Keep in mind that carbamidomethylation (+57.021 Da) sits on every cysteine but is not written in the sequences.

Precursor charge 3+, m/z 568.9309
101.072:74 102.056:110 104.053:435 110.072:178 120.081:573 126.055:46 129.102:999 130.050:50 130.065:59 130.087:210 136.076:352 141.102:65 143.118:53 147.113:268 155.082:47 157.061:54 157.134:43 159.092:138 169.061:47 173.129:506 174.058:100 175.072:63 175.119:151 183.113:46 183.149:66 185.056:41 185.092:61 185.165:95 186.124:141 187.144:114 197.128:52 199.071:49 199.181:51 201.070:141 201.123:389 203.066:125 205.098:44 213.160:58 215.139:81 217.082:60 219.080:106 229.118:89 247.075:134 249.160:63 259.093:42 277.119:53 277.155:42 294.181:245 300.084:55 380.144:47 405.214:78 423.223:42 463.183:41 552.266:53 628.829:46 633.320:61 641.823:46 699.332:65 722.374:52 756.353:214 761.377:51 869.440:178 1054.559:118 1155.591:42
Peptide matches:
#1 MDSDTTGKLGFEEFK	high, 99%
Modified residues: none
Molecular formula: C74H113N17O27S
Error: -0.2 ppm
Intensity explained: 49%
Cleavages seen: 11 of 14
Peak labels: 147.113 [y1]; 294.181 [y2]; 423.223 [y3]; 552.266 [y4]; 699.332 [y5]; 756.353 [y6]; 869.440 [y7]; 1054.559 [y9]; 1155.591 [y10]; 628.829 [y11^2+]; 247.075 [b2]; 129.102 [y1-18]; 130.087 [y1-17]; 277.155 [y2-17]; 405.214 [y3-18]; 219.080 [a2]; 463.183 [int(GFEE)]; 102.056 [imm E]; 104.053 [imm M]; 120.081 [imm F]

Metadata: Source organism: Homo sapiens. Recorded for this sample: material: peripheral blood mononuclear cells; treatment: inflammatory stimulation plus dexamethasone; extract: cytoplasmic proteins. Ion dissociation was performed by HCD.